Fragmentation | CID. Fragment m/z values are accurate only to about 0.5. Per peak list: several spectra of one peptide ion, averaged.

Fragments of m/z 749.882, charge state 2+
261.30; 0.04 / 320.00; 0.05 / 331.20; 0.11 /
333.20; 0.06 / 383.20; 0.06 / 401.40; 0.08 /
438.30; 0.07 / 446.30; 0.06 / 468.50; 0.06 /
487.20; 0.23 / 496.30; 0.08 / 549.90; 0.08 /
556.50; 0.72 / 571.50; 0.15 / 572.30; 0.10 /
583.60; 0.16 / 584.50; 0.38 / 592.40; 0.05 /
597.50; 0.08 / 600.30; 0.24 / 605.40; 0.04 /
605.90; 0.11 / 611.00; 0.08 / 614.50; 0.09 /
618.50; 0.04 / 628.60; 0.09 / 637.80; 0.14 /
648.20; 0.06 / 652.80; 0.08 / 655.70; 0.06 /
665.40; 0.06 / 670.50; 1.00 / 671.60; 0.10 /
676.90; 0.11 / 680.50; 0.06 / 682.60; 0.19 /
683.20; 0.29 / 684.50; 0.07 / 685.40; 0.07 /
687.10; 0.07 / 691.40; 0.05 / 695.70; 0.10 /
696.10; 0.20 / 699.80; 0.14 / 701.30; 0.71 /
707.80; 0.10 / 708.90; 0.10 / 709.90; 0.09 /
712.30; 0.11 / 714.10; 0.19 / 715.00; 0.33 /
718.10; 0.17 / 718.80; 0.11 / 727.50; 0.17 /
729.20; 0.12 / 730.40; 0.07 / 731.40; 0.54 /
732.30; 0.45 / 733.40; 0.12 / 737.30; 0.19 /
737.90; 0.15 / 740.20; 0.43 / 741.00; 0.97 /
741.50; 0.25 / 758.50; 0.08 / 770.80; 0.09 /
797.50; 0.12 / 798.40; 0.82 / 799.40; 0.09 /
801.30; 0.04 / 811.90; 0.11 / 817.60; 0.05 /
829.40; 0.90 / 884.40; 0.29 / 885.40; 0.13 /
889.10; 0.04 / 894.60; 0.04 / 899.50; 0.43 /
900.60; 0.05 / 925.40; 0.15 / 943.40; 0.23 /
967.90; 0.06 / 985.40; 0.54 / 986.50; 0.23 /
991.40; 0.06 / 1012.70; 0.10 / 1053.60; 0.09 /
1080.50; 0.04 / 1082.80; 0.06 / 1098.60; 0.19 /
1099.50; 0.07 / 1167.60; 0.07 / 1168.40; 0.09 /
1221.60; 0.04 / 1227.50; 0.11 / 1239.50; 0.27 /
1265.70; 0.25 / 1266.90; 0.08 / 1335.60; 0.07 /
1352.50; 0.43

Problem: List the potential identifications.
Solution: Q[Gln->pyro-Glu]IDM[Oxidation]LTGANPQALK, 99%

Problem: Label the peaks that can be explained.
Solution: 670.50 y6, 741.00 precursor-H2O++, 829.40 b8, 798.40 y8, 556.50 y5, 701.30 b6, 899.50 y9, 1352.50 b13, 683.20 b6-H2O, 1239.50 b12, 600.30 b5, 943.40 b9, 487.20 b4, 925.40 b9-H2O, 637.80 y12++, 331.20 y3, 1012.70 y10, 671.60 y6 isotope, 1168.40 b11, 799.40 y8 isotope, 758.50 b7, 1335.60 b13-NH3, 900.60 y9 isotope, 1221.60 b12-H2O

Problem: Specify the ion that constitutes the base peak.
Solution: m/z 670.50 is identified as y6, representing the last 6 residues (NPQALK), charge 1+.

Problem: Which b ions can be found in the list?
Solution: b4, b5, b6, b7, b8, b9, b11, b12 and b13.

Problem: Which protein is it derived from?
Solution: Thioredoxin-like protein 1 (txl1, Q9USR1), residues 86 to 99.

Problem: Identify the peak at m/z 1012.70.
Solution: For m/z 1012.70, the assignment is y10: the last 10 residues (LTGANPQALK), charge 1+.